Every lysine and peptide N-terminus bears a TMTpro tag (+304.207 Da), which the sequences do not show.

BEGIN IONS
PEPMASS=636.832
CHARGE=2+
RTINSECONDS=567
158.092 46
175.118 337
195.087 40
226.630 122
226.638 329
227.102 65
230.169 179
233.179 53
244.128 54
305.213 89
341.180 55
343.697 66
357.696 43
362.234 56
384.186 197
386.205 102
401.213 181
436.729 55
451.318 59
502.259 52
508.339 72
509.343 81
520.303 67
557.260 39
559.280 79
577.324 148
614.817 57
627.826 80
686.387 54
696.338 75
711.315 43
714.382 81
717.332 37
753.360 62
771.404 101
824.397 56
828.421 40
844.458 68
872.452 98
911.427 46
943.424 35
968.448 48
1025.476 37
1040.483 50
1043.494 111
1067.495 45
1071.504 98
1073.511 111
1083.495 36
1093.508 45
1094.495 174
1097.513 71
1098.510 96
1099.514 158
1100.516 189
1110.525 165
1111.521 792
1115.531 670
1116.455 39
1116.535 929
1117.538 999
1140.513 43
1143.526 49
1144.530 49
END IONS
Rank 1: GSAGHGTPER, probability 0.99
Chemical formula: C46[13C]7H86N16[15N]2O18
Monoisotopic mass: 1271.6543 Da
Intensity explained: 25%
Bonds covered: 8 of 9
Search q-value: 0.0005
Species: Mus musculus
Neutral mass: 1271.649 Da
Order not fixed by the main ion series: P8-E9
Explained peaks: 158.092 = y1-NH3, 175.118 = y1, 305.213 = whole tag, 357.696 = b5++, 362.234 = b1, 384.186 = y3-NH3, 386.205 = b6++, 401.213 = y3, 436.729 = b7++, 502.259 = y4, 520.303 = b3, 559.280 = y5, 577.324 = b4, 627.826 = parent-H2O++, 686.387 = a5, 696.338 = y6, 714.382 = b5, 753.360 = y7, 771.404 = b6, 824.397 = y8, 844.458 = a7, 872.452 = b7, 911.427 = y9

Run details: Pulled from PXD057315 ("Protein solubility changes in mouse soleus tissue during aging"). organism=Mus musculus. Experimental condition: run type: fraction series; material: soleus muscle; fraction: 30. The digesting enzyme was trypsin. Data were collected with HCD fragmentation on Orbitrap Exploris 480.